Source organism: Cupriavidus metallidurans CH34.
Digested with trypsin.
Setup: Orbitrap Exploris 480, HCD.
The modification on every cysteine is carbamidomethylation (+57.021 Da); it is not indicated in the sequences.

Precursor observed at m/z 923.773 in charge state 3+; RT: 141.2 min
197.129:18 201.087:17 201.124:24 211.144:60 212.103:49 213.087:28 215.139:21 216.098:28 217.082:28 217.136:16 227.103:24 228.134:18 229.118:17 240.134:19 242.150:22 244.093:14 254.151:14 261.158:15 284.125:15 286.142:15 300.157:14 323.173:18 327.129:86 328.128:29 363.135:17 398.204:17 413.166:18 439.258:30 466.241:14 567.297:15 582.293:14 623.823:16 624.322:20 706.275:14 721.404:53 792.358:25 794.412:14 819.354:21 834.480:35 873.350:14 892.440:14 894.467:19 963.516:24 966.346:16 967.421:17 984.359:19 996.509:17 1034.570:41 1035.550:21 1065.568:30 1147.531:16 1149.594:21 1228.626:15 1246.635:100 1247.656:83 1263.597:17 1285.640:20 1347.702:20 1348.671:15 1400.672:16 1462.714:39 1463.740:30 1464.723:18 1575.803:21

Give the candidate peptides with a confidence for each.
SQM[Oxidation]FDSSGQPLIDTPDAEISAFLQR, 99%

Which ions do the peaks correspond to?
b2 216.098; internal PDA 284.125; b3 363.135; internal PDAE 413.166; internal PLID 439.258; y11++ 623.823; y11++ iso1 624.322; y6 721.404; y7 834.480; y8 963.516; b9-H2O 966.346; b9 984.359; y9 1034.570; y10 1149.594; y11-H2O 1228.626; y11 1246.635; y12 1347.702; y13 1462.714; y14 1575.803

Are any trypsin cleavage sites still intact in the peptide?
None were missed.

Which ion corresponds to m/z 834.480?
m/z 834.480 corresponds to y7, i.e. the last 7 residues (ISAFLQR), charge 1+.